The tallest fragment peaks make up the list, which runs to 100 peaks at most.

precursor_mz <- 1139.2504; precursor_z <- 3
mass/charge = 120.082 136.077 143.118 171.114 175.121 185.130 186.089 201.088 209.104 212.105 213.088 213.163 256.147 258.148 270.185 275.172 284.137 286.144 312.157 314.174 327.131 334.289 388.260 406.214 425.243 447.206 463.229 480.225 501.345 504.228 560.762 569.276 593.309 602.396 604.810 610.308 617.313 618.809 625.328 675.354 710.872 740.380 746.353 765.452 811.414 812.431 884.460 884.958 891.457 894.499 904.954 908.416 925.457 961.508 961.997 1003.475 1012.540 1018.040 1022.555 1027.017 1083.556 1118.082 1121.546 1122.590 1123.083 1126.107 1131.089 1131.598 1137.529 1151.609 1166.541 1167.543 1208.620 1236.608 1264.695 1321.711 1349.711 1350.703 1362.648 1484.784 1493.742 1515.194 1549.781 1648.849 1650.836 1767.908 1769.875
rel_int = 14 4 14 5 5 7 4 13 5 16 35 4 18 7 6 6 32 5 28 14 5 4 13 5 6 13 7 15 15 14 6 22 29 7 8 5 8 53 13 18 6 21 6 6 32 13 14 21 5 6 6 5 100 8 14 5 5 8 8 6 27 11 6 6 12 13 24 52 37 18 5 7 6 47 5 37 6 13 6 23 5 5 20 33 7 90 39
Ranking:
1) HAAAEIFANPDVIAEVPWYGIEQEYTLLQK [very strong, 99%]
Modifications: none
Calculated monoisotopic mass: 3414.7136 Da
Matched intensity: 77%
Bond coverage: 23 of 29
Measured neutral mass: 3414.729 Da
Annotated peaks: 120.082 (imm(F)); 136.077 (imm(Y)); 143.118 (GI-28 internal); 171.114 (GI internal); 185.130 (IA internal); 186.089 (AN internal); 201.088 (AE internal); 209.104 (b2); 212.105 (NP internal); 213.088 (PD internal); 213.163 (VI internal); 258.148 (y2-17); 275.172 (y2); 312.157 (PDV internal); 314.174 (AEI internal); 327.131 (NPD internal); 388.260 (y3); 406.214 (b8^2); 425.243 (PDVI internal); 447.206 (PWY internal); 463.229 (b9^2); 480.225 (b5); 501.345 (y4); 504.228 (PWYG internal); 560.762 (b11-17^2); 569.276 (b11^2); 593.309 (b6); 602.396 (y5); 610.308 (b12-17^2); 617.313 (PWYGI internal); 618.809 (b12^2); 625.328 (PDVIAE internal); 675.354 (b13^2); 710.872 (b14^2); 740.380 (b7); 746.353 (PWYGIE internal); 765.452 (y6); 811.414 (b8); 884.460 (y14^2); 884.958 (y14^2+i); 894.499 (y7); 925.457 (b9); 1022.555 (y8); 1131.089 (y19-18^2); 1131.598 (y19-17^2); 1137.529 (b11); 1151.609 (y9); 1208.620 (a12); 1236.608 (b12); 1264.695 (y10); 1321.711 (y11); 1349.711 (b13); 1484.784 (y12); 1549.781 (b15); 1648.849 (b16); 1767.908 (y14)

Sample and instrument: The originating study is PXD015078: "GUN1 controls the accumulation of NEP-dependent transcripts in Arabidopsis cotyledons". Derived from Arabidopsis thaliana. Recorded for this sample: strain: Col-0; genotype: wild type; material: seedlings (cotyledons); treatment: lincomycin; time: 6 days after sowing; extract: soluble protein fraction. Protease: trypsin. The spectra were recorded on Q Exactive.